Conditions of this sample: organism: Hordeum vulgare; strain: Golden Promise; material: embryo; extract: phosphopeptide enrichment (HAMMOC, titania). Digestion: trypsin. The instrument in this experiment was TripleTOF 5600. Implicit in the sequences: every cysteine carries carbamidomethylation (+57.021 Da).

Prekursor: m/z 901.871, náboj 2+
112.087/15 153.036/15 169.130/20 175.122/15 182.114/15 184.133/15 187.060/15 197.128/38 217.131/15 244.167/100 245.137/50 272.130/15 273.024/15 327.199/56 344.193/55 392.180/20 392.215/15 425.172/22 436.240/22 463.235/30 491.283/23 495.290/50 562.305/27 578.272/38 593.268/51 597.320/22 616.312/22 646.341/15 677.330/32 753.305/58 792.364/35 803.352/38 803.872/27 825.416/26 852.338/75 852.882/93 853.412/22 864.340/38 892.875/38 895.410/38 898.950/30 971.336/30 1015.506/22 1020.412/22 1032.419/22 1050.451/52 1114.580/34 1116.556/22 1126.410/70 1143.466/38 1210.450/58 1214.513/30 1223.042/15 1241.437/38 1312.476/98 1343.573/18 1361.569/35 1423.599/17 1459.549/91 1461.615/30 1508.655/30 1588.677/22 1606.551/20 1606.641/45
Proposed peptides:
#1 VPFFADDEECPAT[Phospho]PK, probability 99%
Elemental formula: C77H112N17O29PS; Monoisotopic mass: 1801.7270 Da; Share of listed intensity explained: 67%; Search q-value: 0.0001; Precursor neutral mass: 1801.727 Da; Order taken from the database: P11-A12, P14-K15
Assignments:
m/z 169.130: a2
m/z 197.128: b2
m/z 244.167: y2
m/z 327.199: y3-98
m/z 344.193: b3
m/z 425.172: y3
m/z 463.235: int PFFA
m/z 495.290: y5-98
m/z 562.305: b5
m/z 593.268: y5
m/z 677.330: b6
m/z 753.305: y6
m/z 792.364: b7
m/z 803.352: y14-98(2+)
m/z 852.338: y14(2+)
m/z 852.882: precursor-98(2+)
m/z 864.340: y7-18
m/z 892.875: precursor-18(2+)
m/z 1032.419: b9-18
m/z 1050.451: b9
m/z 1126.410: y9
m/z 1143.466: y10-98
m/z 1210.450: b10
m/z 1214.513: y11-98
m/z 1241.437: y10
m/z 1312.476: y11
m/z 1361.569: y12-98
m/z 1459.549: y12
m/z 1461.615: b13-98
m/z 1508.655: y13-98
m/z 1606.641: y13